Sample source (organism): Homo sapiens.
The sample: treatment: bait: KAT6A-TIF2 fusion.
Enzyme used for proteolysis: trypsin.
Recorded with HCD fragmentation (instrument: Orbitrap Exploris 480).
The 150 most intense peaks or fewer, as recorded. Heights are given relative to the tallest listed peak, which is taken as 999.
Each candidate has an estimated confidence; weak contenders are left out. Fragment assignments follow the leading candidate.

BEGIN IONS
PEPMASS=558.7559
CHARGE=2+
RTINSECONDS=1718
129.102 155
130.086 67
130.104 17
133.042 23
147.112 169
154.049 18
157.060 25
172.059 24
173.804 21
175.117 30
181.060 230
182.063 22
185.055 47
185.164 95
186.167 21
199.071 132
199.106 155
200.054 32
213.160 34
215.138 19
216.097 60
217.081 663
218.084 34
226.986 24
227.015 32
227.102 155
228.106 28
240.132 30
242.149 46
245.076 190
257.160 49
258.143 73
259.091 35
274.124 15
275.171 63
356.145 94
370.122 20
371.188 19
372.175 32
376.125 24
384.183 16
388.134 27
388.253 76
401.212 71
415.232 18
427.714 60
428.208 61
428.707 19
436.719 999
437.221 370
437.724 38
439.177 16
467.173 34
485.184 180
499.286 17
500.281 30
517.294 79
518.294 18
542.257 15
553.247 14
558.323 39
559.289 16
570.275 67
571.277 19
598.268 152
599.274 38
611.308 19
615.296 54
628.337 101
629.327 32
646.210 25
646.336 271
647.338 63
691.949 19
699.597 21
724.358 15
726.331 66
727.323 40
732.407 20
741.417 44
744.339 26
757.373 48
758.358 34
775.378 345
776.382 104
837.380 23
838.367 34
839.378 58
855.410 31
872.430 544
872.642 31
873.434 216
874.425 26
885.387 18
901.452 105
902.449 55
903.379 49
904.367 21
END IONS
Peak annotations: 129.102 (y1-H2O), 130.086 (y1-NH3), 130.104 (y1-H2O isotope), 147.112 (y1), 199.106 (int EP-CO), 217.081 (a2), 218.084 (a2 isotope), 227.102 (int EP), 228.106 (int EP isotope), 242.149 (int LQ), 245.076 (b2), 257.160 (y2-H2O), 258.143 (y2-NH3), 259.091 (int EE), 275.171 (y2), 356.145 (int EPE), 370.122 (int EEE-H2O), 371.188 (int ELQ), 372.175 (int EEL), 388.134 (int EEE), 388.253 (y3), 427.714 (y7-H2O^2+), 428.208 (y7-NH3^2+), 428.707 (y7-NH3^2+ isotope), 436.719 (y7^2+), 437.221 (y7^2+ isotope), 437.724 (y7^2+ 2nd isotope), 485.184 (int EPEE), 499.286 (y4-H2O), 517.294 (y4), 518.294 (y4 isotope), 598.268 (int PEEEL), 599.274 (int PEEEL isotope), 646.336 (y5), 647.338 (y5 isotope), 757.373 (y6-H2O), 758.358 (y6-NH3), 775.378 (y6), 776.382 (y6 isotope), 855.410 (y7-NH3), 872.430 (y7), 873.434 (y7 isotope)
Peptide: DEPEEELQK 99%
PTMs: none
Molecular formula: C46H73N11O21
Theoretical neutral mass: 1115.4982 Da
Precursor mass error: -0.9 ppm
Matched intensity: 73%
Cleavages seen: 7 of 8
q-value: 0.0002
Protein match: Treacle protein (TCOF1, Q13428)
Residues whose order the peaks leave open: D1-E2